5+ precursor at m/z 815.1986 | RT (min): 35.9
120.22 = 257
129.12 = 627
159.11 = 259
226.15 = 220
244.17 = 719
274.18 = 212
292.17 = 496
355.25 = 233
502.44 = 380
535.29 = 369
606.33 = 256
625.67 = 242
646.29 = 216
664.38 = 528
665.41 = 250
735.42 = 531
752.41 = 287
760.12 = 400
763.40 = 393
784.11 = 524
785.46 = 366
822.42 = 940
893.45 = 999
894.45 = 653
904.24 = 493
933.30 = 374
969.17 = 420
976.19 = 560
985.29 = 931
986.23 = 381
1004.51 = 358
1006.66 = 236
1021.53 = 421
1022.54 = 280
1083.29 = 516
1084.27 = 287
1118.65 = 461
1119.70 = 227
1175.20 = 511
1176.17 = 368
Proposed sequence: GPHPSSTVGLEEDSGKESSSPVALKGQGQGFQASAEYQPK (90%)
PTMs: none | Molecular formula: C174H271N49O64 | Error: +2.7 ppm | Intensity explained: 69% | Bond coverage: 14 of 39 | Protein match: Pleckstrin homology domain-containing family G member 3 (Plekhg3, Q4VAC9) | Location: 1272-1311 | Measured neutral mass: 4070.957 Da | Residues the ladder does not order: G1-H3, P4-V8, G9-S18, P21-V22, K25-G30, A35-E36, Y37-Q38, P39-K40
Ion assignments: 893.45 y8 | 822.42 y7 | 985.29 b20^2 | 244.17 y2 | 894.45 y8 isotope | 129.12 y1-H2O | 735.42 y6 | 664.38 y5 or b7 | 784.11 b24^3 | 1083.29 b22^2 | 1175.20 b24^2 | 292.17 b3 | 1118.65 b23^2 | 1021.53 y9 | 969.17 b30^3 | 760.12 y22^3 | 763.40 b8 | 535.29 y4 | 1022.54 y9 isotope | 120.22 immonium F | 355.25 y3-NH3 | 226.15 y2-H2O | 646.29 b7-H2O or y5-H2O | 274.18 b3-H2O

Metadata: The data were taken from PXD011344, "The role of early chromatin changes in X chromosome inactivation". The sample derives from Mus musculus. Experimental condition: strain: TX1072 female embryonic stem cell line or derived clone; material: embryonic stem cell nuclear extract; extract: anti-FLAG immunoprecipitation, on-bead digest. The digestion used trypsin. Instrument: Orbitrap Fusion, HCD. Fragment tolerance: 0.5 m/z.